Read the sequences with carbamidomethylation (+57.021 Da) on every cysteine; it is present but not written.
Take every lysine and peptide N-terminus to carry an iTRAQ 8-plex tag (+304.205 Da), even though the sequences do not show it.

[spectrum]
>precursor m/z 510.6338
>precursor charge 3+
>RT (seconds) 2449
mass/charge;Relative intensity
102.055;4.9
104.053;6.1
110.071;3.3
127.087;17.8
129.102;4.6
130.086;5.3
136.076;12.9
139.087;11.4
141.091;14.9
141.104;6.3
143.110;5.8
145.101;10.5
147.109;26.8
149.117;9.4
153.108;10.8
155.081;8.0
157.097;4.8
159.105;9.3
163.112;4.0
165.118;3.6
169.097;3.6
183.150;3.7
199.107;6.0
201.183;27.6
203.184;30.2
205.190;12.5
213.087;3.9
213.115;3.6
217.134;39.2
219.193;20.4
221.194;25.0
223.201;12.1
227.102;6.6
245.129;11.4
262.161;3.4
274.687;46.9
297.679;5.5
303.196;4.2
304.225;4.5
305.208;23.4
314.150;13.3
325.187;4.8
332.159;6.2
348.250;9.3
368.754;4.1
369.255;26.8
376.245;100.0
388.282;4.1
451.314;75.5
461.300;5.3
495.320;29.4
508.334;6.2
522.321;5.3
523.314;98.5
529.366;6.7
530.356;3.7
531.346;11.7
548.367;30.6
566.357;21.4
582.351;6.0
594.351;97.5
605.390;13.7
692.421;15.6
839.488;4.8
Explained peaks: 451.314 is y1, 548.367 is y2, 274.687 is y2(2+), 605.390 is y3, 303.196 is y3(2+), 692.421 is y4, 839.488 is y5, 376.245 is b1, 523.314 is b2, 594.351 is b3, 530.356 is y2-H2O, 531.346 is y2-NH3, 348.250 is a1, 495.320 is a2, 566.357 is a3, 127.087 is int. GP-CO, 155.081 is int. GP, 169.097 is int. AP, 314.150 is int. PFS-H2O, 332.159 is int. PFS, 305.208 is cleaved tag
Assignment: AFAPFSGPK [0.99]
PTMs: only the fixed ones
Monoisotopic mass: 1528.8863 Da
Error: -4.4 ppm
Backbone bonds with an ion: 8 of 8
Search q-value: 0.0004
Protein: Xaa-Pro dipeptidase (PEPD, A0A452ES46)
Observed mass: 1528.880 Da
Order not fixed by the main ion series: none

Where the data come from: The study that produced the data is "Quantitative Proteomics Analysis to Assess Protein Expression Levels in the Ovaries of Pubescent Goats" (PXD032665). Organism(s): Capra hircus. Recorded for this sample: strain: Anhui white goat; material: ovary; itraq mix: prepubertal and pubertal ovaries. The digest was prepared with trypsin. Instrument: Q Exactive HF.